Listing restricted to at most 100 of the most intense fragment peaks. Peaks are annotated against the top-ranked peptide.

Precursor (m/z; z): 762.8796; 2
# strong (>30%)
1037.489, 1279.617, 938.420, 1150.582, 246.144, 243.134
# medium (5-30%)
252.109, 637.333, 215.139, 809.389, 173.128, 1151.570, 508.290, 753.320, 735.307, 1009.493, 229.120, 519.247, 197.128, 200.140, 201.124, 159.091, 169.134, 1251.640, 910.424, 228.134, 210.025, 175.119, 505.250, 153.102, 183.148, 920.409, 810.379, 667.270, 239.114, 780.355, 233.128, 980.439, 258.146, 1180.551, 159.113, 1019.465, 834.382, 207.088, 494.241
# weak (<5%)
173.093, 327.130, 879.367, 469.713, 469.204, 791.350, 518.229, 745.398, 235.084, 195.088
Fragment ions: 246.14 (y2 +IN) | 258.15 (b3 +SGL) | 508.29 (b5 +LH) | 637.33 (b6 +E) | 809.39 (b8 +GD) | 938.42 (b9 +E) | 469.71 (b9^2+) | 1037.49 (b10 +V) | 519.25 (b10^2+) | 1150.58 (b11 +L) | 1279.62 (b12 +E) | 228.13 (y2-H2O) | 229.12 (y2-NH3) | 920.41 (b9-H2O) | 1019.47 (b10-H2O) | 910.42 (a9) | 1009.49 (a10) | 215.14 (int. LE-CO) | 243.13 (int. LE)
ID: SGLLHEGDEVLEIN (99%)
PTMs: none; Molecular formula: C65H105N17O25; Calculated monoisotopic mass: 1523.7468 Da; Mass error: -1.4 ppm; Bond coverage: 8 of 13; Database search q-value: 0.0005; Protein: Protein PALS1 (PALS1, Q8N3R9); Location: 292-305; Observed mass: 1523.745 Da; Order not shown by the fragments: S1-L3, L4-H5, G7-D8, I13-N14

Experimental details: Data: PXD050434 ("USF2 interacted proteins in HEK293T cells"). In terms of species, the sample is from Homo sapiens. Sample conditions: strain: HEK293T; material: cells; genotype: overexpression of GFP-USF2; treatment: GFP-Trap pull-down (bait GFP-USF2); extract: GFP-Trap eluate. The protein sample was treated with trypsin for digestion. Fragmentation was carried out by HCD, with Orbitrap Exploris 240 as the instrument.